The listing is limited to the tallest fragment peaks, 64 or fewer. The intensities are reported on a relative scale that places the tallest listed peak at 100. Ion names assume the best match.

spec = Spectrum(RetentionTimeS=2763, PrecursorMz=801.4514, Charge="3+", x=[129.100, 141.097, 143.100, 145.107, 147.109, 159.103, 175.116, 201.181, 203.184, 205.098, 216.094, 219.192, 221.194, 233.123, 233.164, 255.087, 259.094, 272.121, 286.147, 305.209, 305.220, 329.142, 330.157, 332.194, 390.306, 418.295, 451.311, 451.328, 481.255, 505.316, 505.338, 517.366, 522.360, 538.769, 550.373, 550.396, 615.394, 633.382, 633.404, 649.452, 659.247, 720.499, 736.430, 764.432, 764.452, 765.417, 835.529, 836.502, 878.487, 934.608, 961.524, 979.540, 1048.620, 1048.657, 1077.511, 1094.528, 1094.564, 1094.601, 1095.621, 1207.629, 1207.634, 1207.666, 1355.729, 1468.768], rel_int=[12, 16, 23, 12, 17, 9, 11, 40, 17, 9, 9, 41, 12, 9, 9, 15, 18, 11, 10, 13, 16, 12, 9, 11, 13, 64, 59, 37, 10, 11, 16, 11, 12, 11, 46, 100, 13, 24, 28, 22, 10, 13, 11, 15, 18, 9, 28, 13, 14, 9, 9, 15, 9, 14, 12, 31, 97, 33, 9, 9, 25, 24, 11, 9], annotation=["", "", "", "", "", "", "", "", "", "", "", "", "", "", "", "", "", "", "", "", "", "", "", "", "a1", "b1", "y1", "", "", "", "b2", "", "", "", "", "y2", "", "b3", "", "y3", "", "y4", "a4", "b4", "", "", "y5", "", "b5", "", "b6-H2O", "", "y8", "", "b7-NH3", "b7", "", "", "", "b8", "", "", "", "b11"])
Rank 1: [iTRAQ8plex]-LSQMNTDLFGGVDAVVK[iTRAQ8plex]
How sure: very strong
Mods: an iTRAQ 8-plex tag on the N-terminus and an iTRAQ 8-plex tag on K17 | Molecular formula: C92[13C]14H176N26[15N]2O32S | Precursor mass error: +7.8 ppm | Order taken from the database: T6-D7

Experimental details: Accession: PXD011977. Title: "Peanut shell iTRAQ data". The biological material was derived from Arachis hypogaea. Recorded for this sample: run type: fraction series; material: shell; extract: high-pH reversed-phase peptide fraction; itraq channels: mixed treatment conditions. The sample was digested using trypsin. Which instrument? TripleTOF 5600.